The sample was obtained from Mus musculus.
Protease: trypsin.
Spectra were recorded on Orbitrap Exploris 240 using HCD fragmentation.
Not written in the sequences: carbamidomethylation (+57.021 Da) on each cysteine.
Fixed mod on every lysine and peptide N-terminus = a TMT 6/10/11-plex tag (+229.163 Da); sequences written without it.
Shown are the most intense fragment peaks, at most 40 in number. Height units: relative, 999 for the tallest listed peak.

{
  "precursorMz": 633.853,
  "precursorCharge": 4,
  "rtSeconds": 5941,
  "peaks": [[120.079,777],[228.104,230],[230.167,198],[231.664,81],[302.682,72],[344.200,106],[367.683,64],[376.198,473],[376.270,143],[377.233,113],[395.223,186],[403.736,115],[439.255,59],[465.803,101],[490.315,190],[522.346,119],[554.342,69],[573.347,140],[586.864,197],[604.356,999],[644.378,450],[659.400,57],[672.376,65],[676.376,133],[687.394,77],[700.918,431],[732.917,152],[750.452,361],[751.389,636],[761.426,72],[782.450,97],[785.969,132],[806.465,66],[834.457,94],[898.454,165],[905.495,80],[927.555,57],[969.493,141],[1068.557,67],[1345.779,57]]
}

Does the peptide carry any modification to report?
Yes, list oxidation on M4 and oxidation on M14.

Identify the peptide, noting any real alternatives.
1) FINM[+15.9949]FAVLDELKNM[+15.9949]K	99%

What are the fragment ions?
- 604.36: b3
- 120.08: F immonium
- 751.39: b4
- 644.38: y7-CH4SO 2+
- 700.92: y8-CH4SO 2+
- 750.45: y9-CH4SO 2+
- 230.17: whole tag
- 490.32: b2
- 898.45: b5
- 732.92: y8 2+
- 376.27: y1
- 969.49: b6
- 573.35: y3-CH4SO
- 676.38: y7 2+
- 522.35: y5-CH4SO 2+
- 377.23: b1
- 782.45: y9 2+
- 834.46: b5-CH4SO
- 905.50: b6-CH4SO
- 687.39: b4-CH4SO
- 554.34: y5 2+
- 1068.56: b7

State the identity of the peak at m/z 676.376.
Ion y7 2+ is the peak at m/z 676.376: the last 7 residues (DELKNMK), charge 2+.